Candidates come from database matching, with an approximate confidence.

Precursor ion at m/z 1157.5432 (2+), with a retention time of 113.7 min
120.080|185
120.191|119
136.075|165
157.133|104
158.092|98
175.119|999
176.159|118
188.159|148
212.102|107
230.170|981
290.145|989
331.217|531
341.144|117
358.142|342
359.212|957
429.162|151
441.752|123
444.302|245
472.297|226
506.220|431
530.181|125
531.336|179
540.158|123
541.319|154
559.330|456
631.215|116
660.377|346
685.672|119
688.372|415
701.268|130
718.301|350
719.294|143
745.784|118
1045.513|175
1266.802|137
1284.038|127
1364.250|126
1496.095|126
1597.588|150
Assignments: 175.119 [y1]; 290.145 [y2]; 506.220 [y4]; 718.301 [y6]; 359.212 [b1]; 472.297 [b2]; 559.330 [b3]; 688.372 [b4]; 1045.513 [b7]; 158.092 [y1-NH3]; 701.268 [y6-NH3]; 541.319 [b3-H2O]; 331.217 [a1]; 444.302 [a2]; 531.336 [a3]; 660.377 [a4]; 358.142 [int EPM]; 429.162 [int PDTD]; 120.080 [imm. F]; 136.075 [imm. Y]; 230.170 [tag ion]
Possible sequences:
1. [+229.1629]-ELSEPMEFQYLPDTDDR, probability 99%
Modifications: a TMT 6/10/11-plex tag on the N-terminus
Chemical formula: C98[13C]4H153N22[15N]O36S
Precursor mass error: +1.9 ppm
Matched intensity: 79%
Backbone bonds with an ion: 9 of 16
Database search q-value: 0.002

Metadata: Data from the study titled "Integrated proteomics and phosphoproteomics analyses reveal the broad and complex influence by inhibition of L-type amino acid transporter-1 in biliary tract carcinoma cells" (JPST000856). The sample originates from Homo sapiens. Sample conditions: strain: KKU-100; material: biliary tract cancer cells; extract: whole proteome. Proteins were digested with trypsin. Spectra were acquired on Q Exactive.